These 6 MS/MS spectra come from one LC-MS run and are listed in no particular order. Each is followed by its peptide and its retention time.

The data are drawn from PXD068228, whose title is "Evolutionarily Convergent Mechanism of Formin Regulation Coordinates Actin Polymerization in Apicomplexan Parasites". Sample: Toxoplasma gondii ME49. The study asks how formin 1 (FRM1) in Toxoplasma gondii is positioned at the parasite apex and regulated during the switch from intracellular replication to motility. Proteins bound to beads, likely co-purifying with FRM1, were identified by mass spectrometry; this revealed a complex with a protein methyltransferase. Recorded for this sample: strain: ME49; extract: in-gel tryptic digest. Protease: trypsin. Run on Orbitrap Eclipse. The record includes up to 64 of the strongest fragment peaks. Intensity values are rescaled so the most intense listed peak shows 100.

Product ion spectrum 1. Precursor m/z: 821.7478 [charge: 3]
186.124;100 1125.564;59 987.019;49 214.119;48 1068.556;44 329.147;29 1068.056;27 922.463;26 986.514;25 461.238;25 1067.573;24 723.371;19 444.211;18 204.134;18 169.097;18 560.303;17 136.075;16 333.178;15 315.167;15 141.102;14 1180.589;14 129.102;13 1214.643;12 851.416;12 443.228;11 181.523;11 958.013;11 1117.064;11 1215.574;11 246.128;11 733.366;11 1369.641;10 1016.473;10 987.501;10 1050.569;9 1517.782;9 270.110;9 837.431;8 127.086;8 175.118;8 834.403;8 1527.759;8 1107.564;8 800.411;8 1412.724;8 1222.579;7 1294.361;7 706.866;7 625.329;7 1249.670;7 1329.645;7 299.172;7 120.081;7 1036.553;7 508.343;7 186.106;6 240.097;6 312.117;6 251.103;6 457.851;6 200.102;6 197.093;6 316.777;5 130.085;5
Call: NVDYGGALRPGEGAAIAQYVQEGK
Confidence: 99%
Fragment ions:
- y2, 204.134
- y3, 333.178
- y4, 461.238
- y5, 560.303
- y6, 723.371
- y7, 851.416
- y8, 922.463
- y15, 1517.782
- y16^2+, 837.431
- y19^2+, 958.013
- y20^2+, 986.514
- y21^2+, 1068.056
- y22^2+, 1125.564
- b2, 214.119
- b3, 329.147
- y1-18, 129.102
- y1-17, 130.085
- y3-18, 315.167
- y4-18, 443.228
- y4-17, 444.211
- y7-17, 834.403
- y22-17^2+, 1117.064
- b2-17, 197.093
- b3-17, 312.117
- a2, 186.124
- internal AQ, 200.102
- internal GGAL, 299.172
- Y immonium, 136.075
- y20^2+ M+1, 987.019
- y21^2+ M+1, 1068.556
Eluted at 74.6 min

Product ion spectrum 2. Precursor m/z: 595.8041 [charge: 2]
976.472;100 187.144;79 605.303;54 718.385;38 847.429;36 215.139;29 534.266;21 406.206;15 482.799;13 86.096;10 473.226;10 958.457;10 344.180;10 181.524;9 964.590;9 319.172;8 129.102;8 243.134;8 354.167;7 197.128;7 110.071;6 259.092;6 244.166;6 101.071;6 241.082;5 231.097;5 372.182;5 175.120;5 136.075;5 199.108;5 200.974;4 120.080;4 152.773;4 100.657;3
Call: TLEELAQSGSR
Confidence: 99%
Fragment ions:
- y1, 175.120
- y3, 319.172
- y4, 406.206
- y5, 534.266
- y6, 605.303
- y7, 718.385
- y8, 847.429
- y9, 976.472
- b2, 215.139
- b3, 344.180
- b4, 473.226
- y9-18, 958.457
- b2-18, 197.128
- a2, 187.144
- internal EE-28, 231.097
- internal EE-18, 241.082
- internal LE, 243.134
- internal EE, 259.092
- L/I immonium, 86.096
- Q immonium, 101.071
Eluted at 33.7 min

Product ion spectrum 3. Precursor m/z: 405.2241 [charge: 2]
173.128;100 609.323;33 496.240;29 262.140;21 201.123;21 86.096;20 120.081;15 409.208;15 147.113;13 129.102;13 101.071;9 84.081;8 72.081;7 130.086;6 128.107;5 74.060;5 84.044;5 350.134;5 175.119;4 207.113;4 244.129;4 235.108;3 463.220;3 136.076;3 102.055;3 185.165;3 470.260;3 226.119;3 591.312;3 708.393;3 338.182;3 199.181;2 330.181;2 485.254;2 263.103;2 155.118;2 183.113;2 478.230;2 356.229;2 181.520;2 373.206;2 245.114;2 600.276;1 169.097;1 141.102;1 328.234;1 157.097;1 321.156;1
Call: TVISFDK
Confidence: 99%
Fragment ions:
- y1, 147.113
- y2, 262.140
- y3, 409.208
- y4, 496.240
- y5, 609.323
- y6, 708.393
- b2, 201.123
- y1-18, 129.102
- y1-17, 130.086
- y2-18, 244.129
- y2-17, 245.114
- y4-18, 478.230
- y5-18, 591.312
- b2-18, 183.113
- a1, 74.060
- a2, 173.128
- internal SF-28, 207.113
- internal SF, 235.108
- internal FD, 263.103
- internal SFD, 350.134
- internal ISFD, 463.220
- V immonium, 72.081
- K-17 immonium, 84.081
- L/I immonium, 86.096
- F immonium, 120.081
Eluted at 35.5 min

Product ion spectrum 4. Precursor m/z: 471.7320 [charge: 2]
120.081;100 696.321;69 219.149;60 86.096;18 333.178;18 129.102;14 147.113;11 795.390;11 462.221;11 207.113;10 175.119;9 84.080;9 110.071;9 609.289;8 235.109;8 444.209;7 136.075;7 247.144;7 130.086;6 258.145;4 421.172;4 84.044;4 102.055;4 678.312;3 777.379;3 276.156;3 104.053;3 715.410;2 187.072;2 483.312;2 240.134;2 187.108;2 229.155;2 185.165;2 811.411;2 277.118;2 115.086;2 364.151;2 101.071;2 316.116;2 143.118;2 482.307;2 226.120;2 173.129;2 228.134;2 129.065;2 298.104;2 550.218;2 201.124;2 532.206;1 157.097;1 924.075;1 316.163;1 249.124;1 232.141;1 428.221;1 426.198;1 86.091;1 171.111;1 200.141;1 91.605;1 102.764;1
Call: FVSFEGEK
Confidence: 99%
Fragment ions:
- y1, 147.113
- y2, 276.156
- y3, 333.178
- y4, 462.221
- y5, 609.289
- y6, 696.321
- y7, 795.390
- b2, 247.144
- y1-18, 129.102
- y1-17, 130.086
- y2-18, 258.145
- y4-18, 444.209
- y6-18, 678.312
- y7-18, 777.379
- b3-18, 316.163
- a2, 219.149
- internal EG, 187.072
- internal VS, 187.108
- internal SF-28, 207.113
- internal SF, 235.109
- internal FE-28, 249.124
- internal FE, 277.118
- internal EGE-18, 298.104
- internal EGE, 316.116
- internal SFE, 364.151
- internal SFEG, 421.172
- E-18 immonium, 84.044
- K-17 immonium, 84.080
- E immonium, 102.055
- F immonium, 120.081
Eluted at 36.0 min

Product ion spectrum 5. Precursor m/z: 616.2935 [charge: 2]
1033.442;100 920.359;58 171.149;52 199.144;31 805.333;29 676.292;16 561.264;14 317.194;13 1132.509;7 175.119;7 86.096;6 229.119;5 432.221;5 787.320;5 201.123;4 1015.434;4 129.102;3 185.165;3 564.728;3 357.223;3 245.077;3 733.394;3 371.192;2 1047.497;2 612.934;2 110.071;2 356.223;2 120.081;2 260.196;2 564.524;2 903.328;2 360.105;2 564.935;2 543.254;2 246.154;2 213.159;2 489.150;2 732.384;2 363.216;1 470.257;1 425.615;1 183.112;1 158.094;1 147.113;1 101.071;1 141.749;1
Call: VVLDEDEDAAR
Confidence: 99%
Fragment ions:
- y1, 175.119
- y2, 246.154
- y3, 317.194
- y4, 432.221
- y5, 561.264
- y6, 676.292
- y7, 805.333
- y8, 920.359
- y9, 1033.442
- y10, 1132.509
- b2, 199.144
- y1-17, 158.094
- y5-18, 543.254
- y7-18, 787.320
- y8-17, 903.328
- y9-18, 1015.434
- a2, 171.149
- internal VL-28, 185.165
- internal LD-28, 201.123
- internal VL, 213.159
- internal LD, 229.119
- internal DE, 245.077
- internal DED, 360.105
- internal DEDE, 489.150
- L/I immonium, 86.096
Eluted at 29.6 min

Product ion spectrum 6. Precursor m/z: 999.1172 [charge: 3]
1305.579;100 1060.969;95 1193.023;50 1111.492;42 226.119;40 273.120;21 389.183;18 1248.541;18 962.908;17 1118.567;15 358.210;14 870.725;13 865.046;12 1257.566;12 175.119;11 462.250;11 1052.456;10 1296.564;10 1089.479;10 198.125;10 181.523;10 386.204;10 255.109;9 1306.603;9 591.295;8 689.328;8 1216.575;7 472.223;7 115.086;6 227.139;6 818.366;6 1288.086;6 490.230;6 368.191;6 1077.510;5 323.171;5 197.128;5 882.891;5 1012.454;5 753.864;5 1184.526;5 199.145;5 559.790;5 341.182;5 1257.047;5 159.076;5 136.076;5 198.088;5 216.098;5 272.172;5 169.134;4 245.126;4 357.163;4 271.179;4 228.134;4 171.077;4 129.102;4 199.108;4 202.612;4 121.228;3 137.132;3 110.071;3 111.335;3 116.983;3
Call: SAGGLPQYTPVC(cam)EEEGSDEIREEVMGR
Confidence: 99%
Fragment ions:
- y1, 175.119
- y4, 462.250
- y5, 591.295
- y9, 1118.567
- y9^2+, 559.790
- y12^2+, 689.328
- y14^2+, 818.366
- y15^2+, 882.891
- y16^2+, 962.908
- y18^2+, 1060.969
- y19^2+, 1111.492
- y20^2+, 1193.023
- y21^2+, 1257.047
- y22^2+, 1305.579
- b2, 159.076
- b3, 216.098
- b4, 273.120
- b5, 386.204
- y10-17, 1216.575
- y18-17^2+, 1052.456
- y21-17^2+, 1248.541
- y22-18^2+, 1296.564
- b3-18, 198.088
- b4-18, 255.109
- b5-18, 368.191
- a4, 245.126
- a5, 358.210
- internal PV-28, 169.134
- internal PV, 197.128
- internal PQ-28, 198.125
- internal TP, 199.108
- internal PQ, 226.119
- internal GGL, 228.134
- internal PVC(cam), 357.163
- internal PQY, 389.183
- internal PQYT, 490.230
- Y immonium, 136.076
Eluted at 78.9 min